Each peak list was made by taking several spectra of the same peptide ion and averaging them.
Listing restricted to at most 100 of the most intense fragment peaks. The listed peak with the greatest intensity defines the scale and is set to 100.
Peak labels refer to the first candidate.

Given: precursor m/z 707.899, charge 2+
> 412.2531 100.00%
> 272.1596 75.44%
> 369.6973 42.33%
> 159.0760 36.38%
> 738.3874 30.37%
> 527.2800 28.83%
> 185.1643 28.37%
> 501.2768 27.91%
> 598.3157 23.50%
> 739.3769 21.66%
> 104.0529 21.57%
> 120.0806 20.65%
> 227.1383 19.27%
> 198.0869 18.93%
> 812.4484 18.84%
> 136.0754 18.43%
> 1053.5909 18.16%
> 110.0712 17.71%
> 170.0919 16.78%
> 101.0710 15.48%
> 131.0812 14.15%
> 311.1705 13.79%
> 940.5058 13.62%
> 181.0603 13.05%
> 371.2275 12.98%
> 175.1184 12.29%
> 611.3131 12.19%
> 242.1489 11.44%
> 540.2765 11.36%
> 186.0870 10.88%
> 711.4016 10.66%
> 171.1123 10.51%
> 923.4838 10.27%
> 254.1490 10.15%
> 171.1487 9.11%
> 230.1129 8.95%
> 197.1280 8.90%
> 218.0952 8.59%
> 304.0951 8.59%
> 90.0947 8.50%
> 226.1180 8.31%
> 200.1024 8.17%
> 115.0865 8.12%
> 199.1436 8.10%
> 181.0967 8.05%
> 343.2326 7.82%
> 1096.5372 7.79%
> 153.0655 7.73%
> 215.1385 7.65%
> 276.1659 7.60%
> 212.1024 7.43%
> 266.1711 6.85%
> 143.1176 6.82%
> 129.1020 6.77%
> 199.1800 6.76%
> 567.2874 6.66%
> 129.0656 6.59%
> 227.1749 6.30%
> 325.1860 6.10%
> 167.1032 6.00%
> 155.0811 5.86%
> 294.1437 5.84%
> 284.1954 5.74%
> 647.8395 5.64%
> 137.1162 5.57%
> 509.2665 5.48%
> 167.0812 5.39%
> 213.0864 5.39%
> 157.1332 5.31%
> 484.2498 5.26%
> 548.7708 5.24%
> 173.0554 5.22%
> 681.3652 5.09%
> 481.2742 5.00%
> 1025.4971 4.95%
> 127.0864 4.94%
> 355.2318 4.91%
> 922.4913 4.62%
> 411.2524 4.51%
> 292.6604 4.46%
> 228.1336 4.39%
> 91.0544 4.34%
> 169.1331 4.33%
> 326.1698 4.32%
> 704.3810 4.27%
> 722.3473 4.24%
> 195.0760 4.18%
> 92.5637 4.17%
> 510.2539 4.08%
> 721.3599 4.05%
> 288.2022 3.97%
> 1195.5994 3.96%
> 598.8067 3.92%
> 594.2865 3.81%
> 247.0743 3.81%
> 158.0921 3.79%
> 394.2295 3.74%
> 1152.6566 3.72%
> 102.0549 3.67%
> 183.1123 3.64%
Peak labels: {"175.1184": "y1 +R", "159.0760": "b2 +SA", "272.1596": "b3 +L", "371.2275": "b4 +V", "158.0921": "y1-NH3", "254.1490": "b3-H2O", "131.0812": "a2", "343.2326": "a4"}
Sequence: SALVIQ(deam)TLAN(deam)GAVR [90%]
PTMs: deamidation on Q6 and deamidation on N10
Chemical formula: C61H107N17O21
Monoisotopic mass: 1413.7827 Da
Cleavages seen: 4 of 13
Protein match: Tol-Pal system protein TolB (tolB, P0A855)
Location: 224-237
Protein's organism: Escherichia coli

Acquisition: The sample was prepared from Escherichia coli. These are HCD spectra.